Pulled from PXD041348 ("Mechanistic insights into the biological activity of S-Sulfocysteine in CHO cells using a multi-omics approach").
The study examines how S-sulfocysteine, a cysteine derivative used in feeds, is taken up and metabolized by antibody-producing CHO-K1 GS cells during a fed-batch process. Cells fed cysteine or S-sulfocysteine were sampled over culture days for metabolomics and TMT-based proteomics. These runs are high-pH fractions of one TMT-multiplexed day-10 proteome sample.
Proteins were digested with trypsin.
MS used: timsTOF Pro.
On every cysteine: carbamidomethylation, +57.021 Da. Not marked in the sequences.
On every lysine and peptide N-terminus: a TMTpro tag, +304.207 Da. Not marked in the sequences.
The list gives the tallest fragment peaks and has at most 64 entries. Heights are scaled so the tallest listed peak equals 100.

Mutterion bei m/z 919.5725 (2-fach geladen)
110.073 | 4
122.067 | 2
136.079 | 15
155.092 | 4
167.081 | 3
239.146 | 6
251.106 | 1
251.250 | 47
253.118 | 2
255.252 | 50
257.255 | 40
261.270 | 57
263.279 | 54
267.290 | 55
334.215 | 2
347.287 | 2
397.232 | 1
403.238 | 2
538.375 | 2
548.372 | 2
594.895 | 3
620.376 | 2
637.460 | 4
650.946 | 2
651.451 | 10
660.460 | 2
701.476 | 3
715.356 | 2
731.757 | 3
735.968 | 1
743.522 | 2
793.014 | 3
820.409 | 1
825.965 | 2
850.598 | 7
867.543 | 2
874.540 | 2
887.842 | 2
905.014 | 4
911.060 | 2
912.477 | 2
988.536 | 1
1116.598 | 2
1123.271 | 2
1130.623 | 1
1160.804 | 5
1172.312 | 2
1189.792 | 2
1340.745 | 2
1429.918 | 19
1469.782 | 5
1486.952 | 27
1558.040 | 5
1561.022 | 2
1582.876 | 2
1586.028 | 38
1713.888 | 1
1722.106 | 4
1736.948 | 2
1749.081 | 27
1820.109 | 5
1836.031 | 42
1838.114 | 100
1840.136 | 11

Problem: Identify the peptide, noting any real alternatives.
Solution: LKPQLLQGVYA, probability 99%

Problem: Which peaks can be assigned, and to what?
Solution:
- 253.118: y2
- 594.895: b5^2
- 651.451: b6^2
- 850.598: b2
- 911.060: precursor-17^2
- 988.536: y9
- 1429.918: b7
- 1486.952: b8
- 1586.028: b9
- 1749.081: b10

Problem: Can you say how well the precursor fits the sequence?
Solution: Since the calculated m/z is 919.5734, the error works out to -1.0 ppm.

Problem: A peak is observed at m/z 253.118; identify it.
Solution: Peak at m/z 253.118, assigned y2: the last 2 residues (YA), charge 1+.

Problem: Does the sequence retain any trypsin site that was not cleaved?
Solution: No missed cleavages.